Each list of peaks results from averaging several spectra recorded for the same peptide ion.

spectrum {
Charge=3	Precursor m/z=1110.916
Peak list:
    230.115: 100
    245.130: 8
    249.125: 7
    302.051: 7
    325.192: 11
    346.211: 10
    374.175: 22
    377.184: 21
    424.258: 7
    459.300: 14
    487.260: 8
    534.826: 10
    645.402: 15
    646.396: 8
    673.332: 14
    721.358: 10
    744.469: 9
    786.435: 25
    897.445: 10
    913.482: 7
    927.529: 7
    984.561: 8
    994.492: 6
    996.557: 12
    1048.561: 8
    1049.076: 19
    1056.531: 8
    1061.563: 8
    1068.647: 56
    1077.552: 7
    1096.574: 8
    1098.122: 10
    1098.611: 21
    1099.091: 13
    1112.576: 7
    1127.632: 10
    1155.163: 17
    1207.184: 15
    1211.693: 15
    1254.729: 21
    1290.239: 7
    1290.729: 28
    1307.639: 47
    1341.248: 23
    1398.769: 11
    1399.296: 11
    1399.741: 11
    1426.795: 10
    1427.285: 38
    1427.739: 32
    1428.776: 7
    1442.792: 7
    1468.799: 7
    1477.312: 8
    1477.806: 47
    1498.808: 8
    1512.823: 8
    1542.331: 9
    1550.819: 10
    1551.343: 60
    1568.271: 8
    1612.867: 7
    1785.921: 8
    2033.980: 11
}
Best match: TQFTGDTASLLVENGRGN[+0.9840]TLWPQVVSVLQAK
How sure: uncertain
Not ruled out: TQFTGDTASLLVEN[+0.9840]GRGNTLWPQVVSVLQAK [uncertain]
Positional isomers that this scan does not fully resolve.
From protein: Outer membrane protein assembly factor BamC (bamC, P0A903)
Ions assigned under the best match: 346.211 -> y3; 459.300 -> y4; 645.402 -> y6; 744.469 -> y7; 1068.647 -> y10; 534.826 -> y10 2+; 1254.729 -> y11; 927.529 -> y17 2+; 984.561 -> y18 2+; 1049.076 -> y19 2+; 1098.611 -> y20 2+; 1155.163 -> y21 2+; 1211.693 -> y22 2+; 1290.729 -> y24 2+; 1341.248 -> y25 2+; 1398.769 -> y26 2+; 1427.285 -> y27 2+; 1477.806 -> y28 2+; 1551.343 -> y29 2+; 230.115 -> b2; 377.184 -> b3; 1468.799 -> y28-H2O 2+; 1542.331 -> y29-H2O 2+; 1427.739 -> b27-H2O 2+; 249.125 -> internal FT; 325.192 -> internal PQV; 424.258 -> internal PQVV; 646.396 -> y6 iso1

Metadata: The sample analysed here came from Escherichia coli. Fragmentation | HCD.